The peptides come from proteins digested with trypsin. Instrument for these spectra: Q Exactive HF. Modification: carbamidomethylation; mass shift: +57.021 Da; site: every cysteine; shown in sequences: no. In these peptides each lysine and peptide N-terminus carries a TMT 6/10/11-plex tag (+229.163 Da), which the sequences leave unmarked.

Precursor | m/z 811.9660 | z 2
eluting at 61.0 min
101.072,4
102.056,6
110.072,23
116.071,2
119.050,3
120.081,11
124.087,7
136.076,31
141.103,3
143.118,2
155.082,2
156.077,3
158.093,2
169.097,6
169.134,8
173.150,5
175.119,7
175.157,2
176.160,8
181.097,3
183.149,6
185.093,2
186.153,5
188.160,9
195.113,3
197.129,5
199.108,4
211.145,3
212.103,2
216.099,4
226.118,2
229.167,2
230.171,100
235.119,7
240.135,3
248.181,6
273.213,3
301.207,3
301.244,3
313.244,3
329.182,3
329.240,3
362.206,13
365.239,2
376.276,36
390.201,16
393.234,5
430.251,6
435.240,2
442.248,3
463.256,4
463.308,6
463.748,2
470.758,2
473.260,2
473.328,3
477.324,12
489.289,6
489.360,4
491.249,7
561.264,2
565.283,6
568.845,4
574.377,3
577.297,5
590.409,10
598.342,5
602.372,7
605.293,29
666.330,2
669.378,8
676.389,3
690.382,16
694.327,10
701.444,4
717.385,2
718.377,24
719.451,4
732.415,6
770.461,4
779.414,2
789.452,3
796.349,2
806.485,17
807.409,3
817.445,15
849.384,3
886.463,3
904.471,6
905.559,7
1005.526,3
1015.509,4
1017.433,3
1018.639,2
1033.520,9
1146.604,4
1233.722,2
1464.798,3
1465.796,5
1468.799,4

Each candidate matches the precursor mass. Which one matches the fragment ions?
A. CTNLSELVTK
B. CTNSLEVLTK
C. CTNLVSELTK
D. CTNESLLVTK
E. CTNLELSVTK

Candidate C: CTNLVSELTK. Number of matched b and y ions: 10 for A, 10 for B, 16 for C, 8 for D and 10 for E.

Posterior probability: 99%
Labelled peaks: 102.056 = E immonium | 230.171 = whole tag | 329.182 = TNL internal | 362.206 = a1 | 376.276 = y1 | 390.201 = b1 | 463.256 = a2 | 477.324 = y2 | 491.249 = b2 | 577.297 = a3 | 590.409 = y3 | 605.293 = b3 | 690.382 = a4 | 701.444 = y4-H2O | 718.377 = b4 | 719.451 = y4 | 789.452 = y5-NH3 | 806.485 = y5 | 817.445 = b5 | 886.463 = b6-H2O | 904.471 = b6 | 905.559 = y6 | 1005.526 = a7 | 1015.509 = b7-H2O | 1018.639 = y7 | 1033.520 = b7 | 1146.604 = b8 | 1233.722 = y9